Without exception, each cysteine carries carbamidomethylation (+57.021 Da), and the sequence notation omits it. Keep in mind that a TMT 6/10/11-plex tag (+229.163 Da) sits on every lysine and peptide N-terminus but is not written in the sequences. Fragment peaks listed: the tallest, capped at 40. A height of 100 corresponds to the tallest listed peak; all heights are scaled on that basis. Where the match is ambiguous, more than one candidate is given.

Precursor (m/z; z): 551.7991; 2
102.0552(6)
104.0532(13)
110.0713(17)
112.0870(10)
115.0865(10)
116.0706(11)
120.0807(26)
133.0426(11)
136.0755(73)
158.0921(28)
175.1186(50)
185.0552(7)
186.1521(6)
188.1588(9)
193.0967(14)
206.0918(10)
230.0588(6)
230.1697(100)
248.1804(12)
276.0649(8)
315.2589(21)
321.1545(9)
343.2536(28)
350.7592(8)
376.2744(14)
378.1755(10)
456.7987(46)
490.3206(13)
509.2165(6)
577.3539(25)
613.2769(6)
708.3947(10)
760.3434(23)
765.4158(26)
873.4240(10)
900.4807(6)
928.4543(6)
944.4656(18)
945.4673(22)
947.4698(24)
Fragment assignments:
175.1186: y1 +R
613.2769: y5
760.3434: y6 +F
343.2536: b1 +I
490.3206: b2 +F
577.3539: b3 +S
708.3947: b4 +M
765.4158: b5 +G
158.0921: y1-NH3
321.1545: y2-NH3
378.1755: y3-NH3
509.2165: y4-NH3
315.2589: a1
104.0532: imm M
112.0870: imm R-NH3
120.0807: imm F
136.0755: imm Y
230.1697: whole tag
Best candidate: IFSMGYR
How sure: secure, 99%
Mods: only the fixed ones
Error: -0.7 ppm
Bonds covered: 6 of 6
Protein match: Pregnancy zone protein (LOC506828, F1MJK3)
Organism: Bos taurus
Observed mass: 1101.584 Da

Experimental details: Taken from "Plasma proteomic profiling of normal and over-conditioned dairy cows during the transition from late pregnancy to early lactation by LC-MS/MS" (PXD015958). Biological source: Bos taurus. Recorded for this sample: strain: Holstein; material: blood plasma. Digestion enzyme: trypsin. These spectra were measured on Q Exactive Plus.